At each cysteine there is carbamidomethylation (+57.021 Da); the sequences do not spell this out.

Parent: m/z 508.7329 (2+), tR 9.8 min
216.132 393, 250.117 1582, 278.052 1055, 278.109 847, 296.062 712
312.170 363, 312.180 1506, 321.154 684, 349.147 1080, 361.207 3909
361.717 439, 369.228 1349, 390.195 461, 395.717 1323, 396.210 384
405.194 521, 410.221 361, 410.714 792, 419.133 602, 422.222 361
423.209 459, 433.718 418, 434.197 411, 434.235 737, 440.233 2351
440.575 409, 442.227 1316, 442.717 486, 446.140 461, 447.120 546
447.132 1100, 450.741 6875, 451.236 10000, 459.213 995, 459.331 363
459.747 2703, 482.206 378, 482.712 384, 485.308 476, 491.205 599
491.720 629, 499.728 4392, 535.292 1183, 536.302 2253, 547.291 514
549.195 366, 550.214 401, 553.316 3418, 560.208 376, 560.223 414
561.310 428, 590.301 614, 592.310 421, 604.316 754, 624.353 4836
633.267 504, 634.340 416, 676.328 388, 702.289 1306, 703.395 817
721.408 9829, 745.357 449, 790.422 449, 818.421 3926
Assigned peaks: y3 +QHR (440.23), y4 +L (553.32), y5 +A (624.35), y6 +P (721.41), y6^2 (361.21), b2 +QS[Phospho] (296.06), y3-18 (422.22), y3-17 (423.21), y7-98 (790.42), y7-98^2 (395.72), b2-18 (278.05), b4-18 (446.14), b4-17 (447.12), b5-17 (560.21), precursor-98^2 (459.75), precursor-18^2 (499.73), int PALQH (547.29)
Assignment: QS[Phospho]PALQHR
Confidence: near certain, 99%
PTMs: phosphorylation on S2
Monoisotopic mass: 1015.4600 Da
Bond coverage: 4 of 7
Source protein: Membrane-associated guanylate kinase, WW and PDZ domain-containing protein 3 (MAGI3, Q5TCQ9)
Position in protein: 952-959
Species: Homo sapiens
Measured neutral mass: 1015.451 Da
Residues whose order the peaks leave open: Q1-S2, Q6-R8

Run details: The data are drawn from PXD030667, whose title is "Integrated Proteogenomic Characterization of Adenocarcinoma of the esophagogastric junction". Taxonomy: Homo sapiens. Digestion: trypsin. For these measurements the instrument was autoflex.